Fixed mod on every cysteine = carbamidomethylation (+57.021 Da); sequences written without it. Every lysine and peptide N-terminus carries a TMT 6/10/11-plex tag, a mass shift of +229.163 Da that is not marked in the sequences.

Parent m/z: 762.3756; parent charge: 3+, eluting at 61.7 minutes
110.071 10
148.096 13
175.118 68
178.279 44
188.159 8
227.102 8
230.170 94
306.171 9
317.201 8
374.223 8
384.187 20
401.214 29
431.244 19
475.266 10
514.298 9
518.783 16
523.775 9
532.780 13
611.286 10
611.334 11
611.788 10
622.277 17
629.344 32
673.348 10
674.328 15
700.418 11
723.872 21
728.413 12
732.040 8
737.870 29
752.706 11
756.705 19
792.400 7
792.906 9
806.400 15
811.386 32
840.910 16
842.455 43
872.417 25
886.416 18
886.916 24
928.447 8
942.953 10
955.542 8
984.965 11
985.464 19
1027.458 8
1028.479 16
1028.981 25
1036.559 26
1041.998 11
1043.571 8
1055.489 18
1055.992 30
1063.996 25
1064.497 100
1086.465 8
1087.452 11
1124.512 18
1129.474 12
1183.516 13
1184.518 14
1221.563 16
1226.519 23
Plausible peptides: unknown

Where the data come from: The study's record names Canis lupus familiaris and Angiostrongylus vasorum. The sample: material: serum; health: healthy; tmt channels: Angiostrongylus vasorum ESP-treated and PBS control, 5 dogs each; extract: post-polymer N-terminal peptides (TAILS). Protein digestion was performed with trypsin. Measured on Orbitrap Fusion Lumos (HCD).